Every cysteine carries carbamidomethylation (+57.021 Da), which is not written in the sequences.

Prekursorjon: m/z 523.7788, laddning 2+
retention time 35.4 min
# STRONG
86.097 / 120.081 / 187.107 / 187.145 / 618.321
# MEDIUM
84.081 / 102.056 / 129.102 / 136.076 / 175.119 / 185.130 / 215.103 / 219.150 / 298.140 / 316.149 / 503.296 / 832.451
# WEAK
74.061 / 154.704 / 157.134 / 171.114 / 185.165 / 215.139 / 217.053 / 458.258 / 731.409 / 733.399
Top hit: DVTIDTGAVR
Reliability: confident
Modified residues: none
Molecular formula: C43H75N13O17
Calculated mass: 1045.5404 Da
Precursor error: +2.5 ppm
Matched intensity: 76%
Cleavages seen: 5 of 9
Measured neutral mass: 1045.543 Da
Explained peaks:
86.097 → Imm-L/I
187.107 → a2
618.321 → y6
187.145 → int TI-CO
832.451 → y8
503.296 → y5
215.103 → b2
175.119 → y1
316.149 → b3
298.140 → b3-H2O
731.409 → y7
215.139 → int TI
171.114 → int AV
74.061 → Imm-T

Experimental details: Sample organism: Microbacterium sp. Enzyme used for proteolysis: trypsin. Instrument of acquisition: Q Exactive HF.